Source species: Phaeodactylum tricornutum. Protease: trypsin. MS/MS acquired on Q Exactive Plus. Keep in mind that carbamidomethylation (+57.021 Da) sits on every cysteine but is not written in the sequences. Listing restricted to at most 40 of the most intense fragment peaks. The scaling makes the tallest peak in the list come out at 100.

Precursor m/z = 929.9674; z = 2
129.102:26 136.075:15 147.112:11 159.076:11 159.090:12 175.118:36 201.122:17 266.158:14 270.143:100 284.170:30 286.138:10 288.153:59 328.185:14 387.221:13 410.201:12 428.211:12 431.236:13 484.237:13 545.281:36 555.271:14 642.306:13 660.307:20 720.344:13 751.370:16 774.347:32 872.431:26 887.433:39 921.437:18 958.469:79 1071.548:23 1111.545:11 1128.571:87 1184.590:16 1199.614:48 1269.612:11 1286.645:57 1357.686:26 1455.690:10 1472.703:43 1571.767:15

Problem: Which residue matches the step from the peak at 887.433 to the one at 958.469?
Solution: The gap amounts to 71.036; the matching residue is alanine (A) at residue mass 71.037.

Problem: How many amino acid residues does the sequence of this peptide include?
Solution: Length: 18 residues.

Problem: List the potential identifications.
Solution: SSIVDASAGIALNDNFHK 99%

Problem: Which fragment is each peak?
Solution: 129.102 = y1-H2O, 147.112 = y1, 159.076 = int. AS, 201.122 = int. SI, 266.158 = y2-H2O, 270.143 = b3-H2O, 284.170 = y2, 286.138 = int. VDA, 288.153 = b3, 328.185 = int. IVD, 387.221 = b4, 431.236 = y3, 484.237 = b5-H2O, 545.281 = y4, 555.271 = b6-H2O, 642.306 = b7-H2O, 660.307 = b7, 774.347 = y6, 887.433 = y7, 921.437 = p-NH3 2+, 958.469 = y8, 1071.548 = y9, 1111.545 = y10-NH3, 1128.571 = y10, 1199.614 = b13, 1269.612 = y12-NH3, 1286.645 = y12, 1357.686 = y13, 1455.690 = y14-NH3, 1472.703 = y14, 1571.767 = y15

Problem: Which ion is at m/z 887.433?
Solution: That peak, m/z 887.433, is y7: the last 7 residues (LNDNFHK), charge 1+.

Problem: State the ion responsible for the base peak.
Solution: m/z: 270.143 | Ion: b3-H2O | Description: the first 3 residues (SSI), charge 1+ after loss of water

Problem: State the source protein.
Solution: Glyceraldehyde-3-phosphate dehydrogenase (GapC2, Q9M7R3), residues 292 to 309.